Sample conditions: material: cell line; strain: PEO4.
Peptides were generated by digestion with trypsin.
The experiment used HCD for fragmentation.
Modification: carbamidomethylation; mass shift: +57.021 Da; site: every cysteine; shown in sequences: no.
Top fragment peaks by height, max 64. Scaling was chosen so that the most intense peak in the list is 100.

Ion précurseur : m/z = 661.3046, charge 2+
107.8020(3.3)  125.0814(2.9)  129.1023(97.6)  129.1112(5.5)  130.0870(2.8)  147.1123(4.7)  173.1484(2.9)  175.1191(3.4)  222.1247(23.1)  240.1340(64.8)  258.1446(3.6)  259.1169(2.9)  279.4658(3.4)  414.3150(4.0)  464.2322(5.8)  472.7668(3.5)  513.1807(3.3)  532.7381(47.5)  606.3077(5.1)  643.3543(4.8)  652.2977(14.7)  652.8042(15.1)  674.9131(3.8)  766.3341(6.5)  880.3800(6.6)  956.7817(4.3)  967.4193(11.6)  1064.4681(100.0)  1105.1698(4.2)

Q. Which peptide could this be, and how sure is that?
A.
#1 EKPSNCAASTEK (0.99)

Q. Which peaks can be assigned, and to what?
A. y1 = 147.1123, y4 = 464.2322, y6 = 606.3077, y7 = 766.3341, y8 = 880.3800, y9 = 967.4193, y10 = 1064.4681, y10 2+ = 532.7381, b2 = 258.1446, y1-H2O = 129.1023, y1-NH3 = 130.0870, b2-H2O = 240.1340, parent-H2O 2+ = 652.2977, parent-NH3 2+ = 652.8042